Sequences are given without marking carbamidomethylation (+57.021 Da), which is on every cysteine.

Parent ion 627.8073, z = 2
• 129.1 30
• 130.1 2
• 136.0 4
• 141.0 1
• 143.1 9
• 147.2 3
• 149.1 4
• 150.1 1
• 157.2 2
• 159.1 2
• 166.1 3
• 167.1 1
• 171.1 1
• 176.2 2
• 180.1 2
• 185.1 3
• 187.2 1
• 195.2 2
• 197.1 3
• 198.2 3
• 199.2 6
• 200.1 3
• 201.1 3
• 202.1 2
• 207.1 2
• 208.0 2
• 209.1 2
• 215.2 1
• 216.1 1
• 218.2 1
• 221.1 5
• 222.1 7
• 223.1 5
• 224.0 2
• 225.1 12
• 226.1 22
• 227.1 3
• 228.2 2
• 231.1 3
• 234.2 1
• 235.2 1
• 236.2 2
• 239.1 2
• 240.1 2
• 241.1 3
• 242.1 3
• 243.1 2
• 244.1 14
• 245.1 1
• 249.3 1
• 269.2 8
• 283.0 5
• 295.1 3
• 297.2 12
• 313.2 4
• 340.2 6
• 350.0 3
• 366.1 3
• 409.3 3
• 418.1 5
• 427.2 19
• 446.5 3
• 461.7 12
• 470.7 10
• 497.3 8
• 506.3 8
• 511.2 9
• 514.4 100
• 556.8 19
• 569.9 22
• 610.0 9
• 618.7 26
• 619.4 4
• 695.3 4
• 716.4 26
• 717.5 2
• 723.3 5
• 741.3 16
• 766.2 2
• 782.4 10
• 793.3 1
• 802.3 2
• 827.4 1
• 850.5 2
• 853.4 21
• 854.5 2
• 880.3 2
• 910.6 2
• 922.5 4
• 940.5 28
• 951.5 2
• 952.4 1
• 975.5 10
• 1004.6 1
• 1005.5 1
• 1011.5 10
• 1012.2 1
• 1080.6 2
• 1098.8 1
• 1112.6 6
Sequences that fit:
1) AATASHSDPLER	99%
Modified residues: none
Calculated mass: 1253.6000 Da
Bonds covered: 7 of 11
Species: Mycolicibacterium smegmatis
Order not shown by the fragments: S7-D8, P9-L10, E11-R12
Labelled peaks:
514.4	y(4)
716.4	y(6)
853.4	y(7)
427.2	y(7)++
940.5	y(8)
470.7	y(8)++
1011.5	y(9)
506.3	y(9)++
1112.6	y(10)
556.8	y(10)++
143.1	b(2)
244.1	b(3)
741.3	b(8)
951.5	b(10)
157.2	y(1)-H2O
922.5	y(8)-H2O
461.7	y(8)-H2O++
226.1	b(3)-H2O
297.2	b(4)-H2O
723.3	b(8)-H2O
497.3	y(4)-NH3 or y(9)-H2O++
618.7	parent-H2O++
717.5	y(6) isotope
854.5	y(7) isotope
952.4	b(10) isotope

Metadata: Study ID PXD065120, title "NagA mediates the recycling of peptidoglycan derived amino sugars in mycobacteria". Species: Mycolicibacterium smegmatis. Experimental condition: material: whole cells; medium: Middlebrook 7H9; time: mid-exponential phase (OD600 0.8); genotype: nagA deletion mutant. The protease used was trypsin. Instrument for these spectra: Orbitrap Fusion. Fragment tolerance: 0.5 m/z.